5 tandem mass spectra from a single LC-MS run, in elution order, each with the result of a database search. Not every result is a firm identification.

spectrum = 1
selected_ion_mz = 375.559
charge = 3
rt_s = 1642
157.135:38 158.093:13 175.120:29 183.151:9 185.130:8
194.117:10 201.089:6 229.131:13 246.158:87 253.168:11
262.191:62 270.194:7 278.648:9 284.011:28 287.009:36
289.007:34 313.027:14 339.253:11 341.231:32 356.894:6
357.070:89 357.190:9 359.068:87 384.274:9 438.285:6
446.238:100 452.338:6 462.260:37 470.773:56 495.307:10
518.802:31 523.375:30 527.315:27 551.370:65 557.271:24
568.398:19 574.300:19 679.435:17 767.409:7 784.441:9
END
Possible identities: {"ALRPLQAEAR": "99%"}
Calculated mass: 1123.6462 Da
Stretches of unproven order: A7-E8
Peak identities:
m/z 175.120: y1
m/z 246.158: y2
m/z 446.238: y4
m/z 574.300: y5
m/z 784.441: y7
m/z 470.773: y8++
m/z 527.315: y9++
m/z 185.130: b2
m/z 341.231: b3
m/z 438.285: b4
m/z 551.370: b5
m/z 679.435: b6
m/z 158.093: y1-NH3
m/z 229.131: y2-NH3
m/z 357.190: y3-H2O
m/z 557.271: y5-NH3
m/z 278.648: y5-H2O++
m/z 767.409: y7-NH3
m/z 462.260: y8-NH3++
m/z 518.802: y9-NH3++
m/z 157.135: a2
m/z 523.375: a5
m/z 201.089: internal-AE
m/z 270.194: internal-LR
m/z 495.307: internal-RPLQ

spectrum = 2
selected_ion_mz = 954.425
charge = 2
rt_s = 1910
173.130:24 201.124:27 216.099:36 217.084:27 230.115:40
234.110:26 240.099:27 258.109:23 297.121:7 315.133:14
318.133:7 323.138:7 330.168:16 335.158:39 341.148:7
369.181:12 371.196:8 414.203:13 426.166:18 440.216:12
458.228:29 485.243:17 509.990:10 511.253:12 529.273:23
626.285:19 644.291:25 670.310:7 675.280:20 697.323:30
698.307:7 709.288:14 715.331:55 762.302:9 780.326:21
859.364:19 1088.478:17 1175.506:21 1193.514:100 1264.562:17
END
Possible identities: {"SLEQADAPTSQAGGMETQS": "99%"}
Calculated mass: 1906.8215 Da
Stretches of unproven order: S1-L2, A5-D6, P8-Q11, G13-E16, Q18-S19
Peak identities:
m/z 234.110: y2
m/z 335.158: y3
m/z 709.288: y7
m/z 780.326: y8
m/z 1193.514: y12
m/z 1264.562: y13
m/z 201.124: b2
m/z 330.168: b3
m/z 458.228: b4
m/z 644.291: b6
m/z 715.331: b7
m/z 216.099: y2-H2O
m/z 217.084: y2-NH3
m/z 318.133: y3-NH3
m/z 1175.506: y12-H2O
m/z 440.216: b4-H2O
m/z 511.253: b5-H2O
m/z 626.285: b6-H2O
m/z 697.323: b7-H2O
m/z 698.307: b7-NH3
m/z 173.130: a2
m/z 230.115: internal-TQ
m/z 240.099: internal-EQ-H2O
m/z 258.109: internal-EQ
m/z 315.133: internal-QAD
m/z 371.196: internal-LEQ
m/z 414.203: internal-PTSQ

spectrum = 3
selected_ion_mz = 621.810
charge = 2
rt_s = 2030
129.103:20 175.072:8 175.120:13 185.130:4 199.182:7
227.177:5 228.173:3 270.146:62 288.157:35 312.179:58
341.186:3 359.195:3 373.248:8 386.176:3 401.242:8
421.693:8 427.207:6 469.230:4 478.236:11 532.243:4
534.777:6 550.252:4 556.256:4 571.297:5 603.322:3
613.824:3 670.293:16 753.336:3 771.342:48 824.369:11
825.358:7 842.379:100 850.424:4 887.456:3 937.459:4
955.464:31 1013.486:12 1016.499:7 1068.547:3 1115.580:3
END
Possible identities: {"SSLIATNEDHR": "99%"}
Calculated mass: 1241.6000 Da
Stretches of unproven order: none
Peak identities:
m/z 175.120: y1
m/z 312.179: y2
m/z 427.207: y3
m/z 556.256: y4
m/z 670.293: y5
m/z 771.342: y6
m/z 386.176: y6++
m/z 842.379: y7
m/z 421.693: y7++
m/z 955.464: y8
m/z 478.236: y8++
m/z 1068.547: y9
m/z 534.777: y9++
m/z 175.072: b2
m/z 288.157: b3
m/z 401.242: b4
m/z 753.336: y6-H2O
m/z 824.369: y7-H2O
m/z 825.358: y7-NH3
m/z 937.459: y8-H2O
m/z 469.230: y8-H2O++
m/z 270.146: b3-H2O
m/z 373.248: a4
m/z 185.130: internal-IA
m/z 199.182: internal-LI-CO
m/z 227.177: internal-LI

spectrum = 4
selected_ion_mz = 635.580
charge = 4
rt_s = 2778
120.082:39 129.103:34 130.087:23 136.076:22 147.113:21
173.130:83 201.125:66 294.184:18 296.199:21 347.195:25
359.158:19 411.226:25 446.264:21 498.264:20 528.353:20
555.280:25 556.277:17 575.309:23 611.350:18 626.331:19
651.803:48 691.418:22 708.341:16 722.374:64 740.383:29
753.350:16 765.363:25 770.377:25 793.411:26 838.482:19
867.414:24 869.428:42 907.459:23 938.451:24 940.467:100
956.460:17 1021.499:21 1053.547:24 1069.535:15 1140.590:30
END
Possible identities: {"Q(deam)KNKEMEQLRLSLAEELSTYK": "30%", "QKN(deam)KEMEQLRLSLAEELSTYK": "25%", "QKNKEMEQLRLSLAEELSTYK selected as M+1": "15%", "QKNKEMEQ(deam)LRLSLAEELSTYK": "15%"}
Peak identities, assuming the first:
m/z 147.113: y1
m/z 411.226: y3
m/z 498.264: y4
m/z 611.350: y5
m/z 740.383: y6
m/z 869.428: y7
m/z 940.467: y8
m/z 1053.547: y9
m/z 1140.590: y10
m/z 129.103: y1-H2O
m/z 130.087: y1-NH3
m/z 722.374: y6-H2O
m/z 956.460: b16-NH3++
m/z 136.076: immonium Y

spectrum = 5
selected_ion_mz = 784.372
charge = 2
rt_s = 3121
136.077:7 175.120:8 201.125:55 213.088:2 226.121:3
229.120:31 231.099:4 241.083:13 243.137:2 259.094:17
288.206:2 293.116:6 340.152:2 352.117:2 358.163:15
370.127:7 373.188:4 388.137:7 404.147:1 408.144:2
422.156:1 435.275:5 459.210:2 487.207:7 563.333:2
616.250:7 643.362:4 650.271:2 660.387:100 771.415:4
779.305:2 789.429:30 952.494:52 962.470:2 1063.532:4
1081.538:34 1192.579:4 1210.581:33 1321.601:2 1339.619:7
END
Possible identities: {"DLEEEYEPQFLR": "99%"}
Calculated mass: 1566.7202 Da
Stretches of unproven order: D1-L2
Peak identities:
m/z 175.120: y1
m/z 288.206: y2
m/z 435.275: y3
m/z 563.333: y4
m/z 660.387: y5
m/z 789.429: y6
m/z 952.494: y7
m/z 1081.538: y8
m/z 1210.581: y9
m/z 1339.619: y10
m/z 229.120: b2
m/z 358.163: b3
m/z 487.207: b4
m/z 616.250: b5
m/z 643.362: y5-NH3
m/z 771.415: y6-H2O
m/z 1063.532: y8-H2O
m/z 1192.579: y9-H2O
m/z 340.152: b3-H2O
m/z 201.125: a2
m/z 459.210: a4
m/z 226.121: internal-PQ
m/z 231.099: internal-EE-CO
m/z 241.083: internal-EE-H2O
m/z 243.137: internal-LE
m/z 259.094: internal-EE
m/z 293.116: internal-EY
m/z 370.127: internal-EEE-H2O
m/z 373.188: internal-PQF
m/z 388.137: internal-EEE
m/z 404.147: internal-EEY-H2O
m/z 422.156: internal-EEY
m/z 136.077: immonium Y

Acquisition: This one is from Homo sapiens. Tandem mass spectra were obtained by HCD.